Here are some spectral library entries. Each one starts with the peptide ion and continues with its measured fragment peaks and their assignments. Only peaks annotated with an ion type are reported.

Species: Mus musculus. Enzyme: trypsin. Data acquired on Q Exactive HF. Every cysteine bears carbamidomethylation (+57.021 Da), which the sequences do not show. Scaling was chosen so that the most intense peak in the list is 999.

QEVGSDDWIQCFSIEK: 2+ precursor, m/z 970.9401
101.071 161 a1
120.081 142 imm. F
147.113 129 y1
230.113 359 a2
240.098 167 b2-18
258.108 722 b2
258.144 162 y2-18
276.154 298 y2
340.152 141 b3-17
357.177 211 b3
375.116 141 GSDD internal
476.272 377 y4
623.342 200 y5
783.364 603 y6
911.428 662 y7
961.930 999 precursor-18^2
1024.510 477 y8
1210.587 216 y9
1325.612 176 y10
1440.640 213 y11
1527.685 126 y12
1584.684 459 y13
1683.773 209 y14
Confidence in the match: 0.99

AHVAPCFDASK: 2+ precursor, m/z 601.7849
110.072 302 imm. H
120.081 42 imm. F
129.102 208 y1-18
130.086 38 y1-17
147.113 150 y1
181.108 151 a2
209.103 999 b2
305.183 56 y3
308.171 493 b3
379.208 132 b4
566.265 43 y10^2
566.770 46 y10^2 isotope
591.222 50 PCFDA internal
824.359 452 y7
895.399 422 y8
994.471 281 y9
Confidence in the match: 0.99